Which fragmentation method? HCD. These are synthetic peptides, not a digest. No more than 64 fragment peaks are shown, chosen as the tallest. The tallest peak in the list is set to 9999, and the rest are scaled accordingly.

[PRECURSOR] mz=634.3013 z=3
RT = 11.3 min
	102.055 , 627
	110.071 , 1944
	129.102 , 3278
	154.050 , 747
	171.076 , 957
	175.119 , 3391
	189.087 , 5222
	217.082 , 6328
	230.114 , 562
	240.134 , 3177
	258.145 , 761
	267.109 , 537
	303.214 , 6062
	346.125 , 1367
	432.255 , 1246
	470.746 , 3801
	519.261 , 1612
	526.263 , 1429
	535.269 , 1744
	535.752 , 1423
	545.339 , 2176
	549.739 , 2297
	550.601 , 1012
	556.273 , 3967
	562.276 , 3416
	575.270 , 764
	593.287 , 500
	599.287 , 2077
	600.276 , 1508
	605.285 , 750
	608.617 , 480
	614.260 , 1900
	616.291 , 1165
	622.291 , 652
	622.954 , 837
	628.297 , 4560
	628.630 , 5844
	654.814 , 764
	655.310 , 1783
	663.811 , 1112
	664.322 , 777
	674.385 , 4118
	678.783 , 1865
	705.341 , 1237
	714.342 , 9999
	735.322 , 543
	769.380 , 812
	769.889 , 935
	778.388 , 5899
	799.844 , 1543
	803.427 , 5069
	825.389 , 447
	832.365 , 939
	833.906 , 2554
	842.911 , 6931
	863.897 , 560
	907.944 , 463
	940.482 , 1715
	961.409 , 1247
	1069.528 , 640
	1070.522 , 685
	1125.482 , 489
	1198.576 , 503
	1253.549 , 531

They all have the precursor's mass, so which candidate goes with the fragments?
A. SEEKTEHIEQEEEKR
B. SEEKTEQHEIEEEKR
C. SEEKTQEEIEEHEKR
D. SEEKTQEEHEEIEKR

Choice D, SEEKTQEEHEEIEKR. b and y ion matches: 14 for A, 19 for B, 20 for C and 26 for D.

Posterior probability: 0.99
Matched peaks: immonium E (102.055), immonium H (110.071), y1 (175.119), a2 (189.087), b2 (217.082), int. TQ (230.114), int. EK-H2O (240.134), int. EK (258.145), int. EH (267.109), y2 (303.214), b3 (346.125), y3 (432.255), y7++ (470.746), y12+++ (519.261), y8-H2O++ (526.263), y8++ (535.269), y4 (545.339), b9++ (549.739), y13+++ (562.276), b5 (575.270), b10++ (614.260), precursor-H2O+++ (628.297), precursor-NH3+++ (628.630), y10-H2O++ (654.814), y10-NH3++ (655.310), y10++ (663.811), y5 (674.385), b11++ (678.783), y11-H2O++ (705.341), y11++ (714.342), b12++ (735.322), y12-H2O++ (769.380), y12++ (778.388), b13++ (799.844), y6 (803.427), b7 (832.365), y13-H2O++ (833.906), y13++ (842.911), b14++ (863.897), y7 (940.482), b8 (961.409), y8 (1069.528), y8 isotope (1070.522), y9 (1198.576)